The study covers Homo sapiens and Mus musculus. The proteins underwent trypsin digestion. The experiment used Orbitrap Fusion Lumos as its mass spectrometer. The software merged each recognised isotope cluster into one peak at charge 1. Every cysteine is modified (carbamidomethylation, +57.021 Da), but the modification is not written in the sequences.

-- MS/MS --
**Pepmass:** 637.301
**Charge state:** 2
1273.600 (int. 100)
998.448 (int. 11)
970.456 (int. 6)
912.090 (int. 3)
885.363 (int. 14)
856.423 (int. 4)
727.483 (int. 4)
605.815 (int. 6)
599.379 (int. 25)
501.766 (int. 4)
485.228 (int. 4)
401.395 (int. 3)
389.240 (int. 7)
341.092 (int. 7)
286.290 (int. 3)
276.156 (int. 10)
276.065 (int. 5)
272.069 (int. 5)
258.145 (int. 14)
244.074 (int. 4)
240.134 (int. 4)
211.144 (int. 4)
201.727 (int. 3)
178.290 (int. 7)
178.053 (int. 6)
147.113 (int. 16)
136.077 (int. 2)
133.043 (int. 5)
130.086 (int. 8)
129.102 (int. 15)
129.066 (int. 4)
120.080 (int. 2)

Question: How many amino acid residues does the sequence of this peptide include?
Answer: It contains 10 residues.

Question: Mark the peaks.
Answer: 147.11 is y1, 276.16 is y2, 389.24 is y3, 599.38 is y5, 727.48 is y6, 501.77 is y8 2+, 272.07 is b2, 885.36 is b7, 998.45 is b8, 129.10 is y1-H2O, 130.09 is y1-NH3, 258.15 is y2-H2O, 244.07 is a2, 970.46 is a8, 1273.60 is precursor, 133.04 is imm. C(cam)

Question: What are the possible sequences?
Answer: (-18.01)-ECCDKPLLEK (90%)

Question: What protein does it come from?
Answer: Albumin (ALB, P02769, Bos taurus), residues 300 to 309.

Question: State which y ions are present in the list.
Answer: y1, y2, y3, y5, y6 and y8.

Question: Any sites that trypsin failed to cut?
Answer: Zero missed sites.

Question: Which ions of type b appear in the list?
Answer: b2, b7 and b8.